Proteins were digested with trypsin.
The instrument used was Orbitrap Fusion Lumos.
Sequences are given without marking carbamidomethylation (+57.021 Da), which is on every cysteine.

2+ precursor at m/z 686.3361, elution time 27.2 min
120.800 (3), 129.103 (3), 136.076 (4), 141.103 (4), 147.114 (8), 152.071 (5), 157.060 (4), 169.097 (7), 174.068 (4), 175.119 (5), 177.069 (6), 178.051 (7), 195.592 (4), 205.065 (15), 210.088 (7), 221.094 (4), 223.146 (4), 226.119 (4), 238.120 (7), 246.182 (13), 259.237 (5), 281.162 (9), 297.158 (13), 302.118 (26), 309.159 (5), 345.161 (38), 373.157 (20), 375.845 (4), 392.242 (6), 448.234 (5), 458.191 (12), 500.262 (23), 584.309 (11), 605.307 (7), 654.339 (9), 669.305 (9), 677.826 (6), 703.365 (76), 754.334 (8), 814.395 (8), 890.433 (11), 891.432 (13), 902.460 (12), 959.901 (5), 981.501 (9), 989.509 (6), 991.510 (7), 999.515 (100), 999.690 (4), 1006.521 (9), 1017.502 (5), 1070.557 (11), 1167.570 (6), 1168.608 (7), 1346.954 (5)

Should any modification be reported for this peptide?
Modified: yes (oxidation on M1 and deamidation on N12).

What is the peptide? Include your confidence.
1) M[+15.9949]GPAPAQPGTSN[+0.9840]VK [98%]

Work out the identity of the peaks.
{"y1": 147.114, "y2": 246.182, "y7": 703.365, "y9": 902.460, "y10": 999.515, "y10++": 500.262, "y11": 1070.557, "y12++": 584.309, "b2": 205.065, "b3": 302.118, "b4": 373.157, "b7": 669.305, "y1-H2O": 129.103, "y8-NH3": 814.395, "y10-H2O": 981.501, "b3-CH4SO": 238.120, "b4-CH4SO": 309.159, "b7-CH4SO": 605.307, "a2": 177.069, "a4": 345.161, "parent-CH4SO++": 654.339, "parent-NH3++": 677.826, "int PA-CO": 141.103, "int PA": 169.097, "int QP": 226.119, "int PAQ": 297.158, "int PGTSN[+0.9840]": 458.191}

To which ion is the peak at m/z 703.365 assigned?
That's y7 at m/z 703.365, in other words the last 7 residues (PGTSNVK), charge 1+.